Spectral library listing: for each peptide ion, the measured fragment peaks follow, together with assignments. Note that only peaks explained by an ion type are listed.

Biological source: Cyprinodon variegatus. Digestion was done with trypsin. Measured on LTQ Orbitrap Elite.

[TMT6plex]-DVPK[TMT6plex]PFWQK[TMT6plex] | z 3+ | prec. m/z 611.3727
159.092 54 Imm-W
230.170 999 cleaved tag
345.197 688 b1
376.276 272 y1
416.271 225 a2
444.266 290 b2
504.334 141 y2
554.385 59 int VPK[TMT6plex]
646.398 47 y6²⁺
690.413 221 y3
744.459 125 y8²⁺
837.475 89 y4
898.575 183 b4
934.535 510 y5
1142.694 133 b6
1388.841 188 y7
Estimated confidence: 99%

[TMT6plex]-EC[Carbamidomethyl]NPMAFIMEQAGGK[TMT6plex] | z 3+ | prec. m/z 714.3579
101.071 46 Imm-Q
102.055 24 Imm-E
104.053 45 Imm-M
120.081 237 Imm-F
229.101 26 int PM
230.170 173 cleaved tag
300.137 29 int PMA
359.212 53 b1
376.276 72 y1
433.297 84 y2
490.319 424 y3
519.244 70 b2
561.355 218 y4
605.290 63 a3
633.286 999 b3
672.388 54 y5-NH3
689.414 54 y5
730.337 452 b4
800.441 22 y6-H2O
818.455 65 y6
833.386 87 a5
861.379 244 b5
904.420 107 a6
932.415 659 b6
949.490 73 y7
1051.491 89 a7
1079.483 299 b7
Estimated confidence: 99%

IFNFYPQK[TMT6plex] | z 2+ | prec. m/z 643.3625
120.081 493 Imm-F
136.076 132 Imm-Y
198.124 21 int PQ-CO
226.119 28 int PQ
230.170 311 cleaved tag
233.165 492 a2
234.124 368 int FN-CO
261.160 380 b2
262.119 457 int FN
283.144 42 int FY-CO
311.139 32 int FY
375.203 240 b3
376.276 413 y1
409.187 67 int FNF
425.181 41 int NFY
487.308 69 y2-NH3
504.335 307 y2
522.270 20 b4
584.360 25 y3-NH3
601.387 999 y3
747.423 17 y4-NH3
764.451 147 y4
911.515 16 y5
Estimated confidence: 99%

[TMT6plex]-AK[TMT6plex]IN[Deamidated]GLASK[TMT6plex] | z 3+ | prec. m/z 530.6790
230.170 999 cleaved tag
273.212 115 a1
301.207 146 b1
329.737 72 b2²⁺
376.276 230 y1
463.308 200 y2
534.344 212 y3
630.473 141 a2
647.427 46 y4
704.450 352 y5
743.554 200 a3
819.476 177 y6
886.573 680 b4
932.558 109 y7
943.598 272 b5
1056.681 203 b6
1127.715 109 b7
1289.819 50 y8
1590.018 444 prec
Estimated confidence: 99%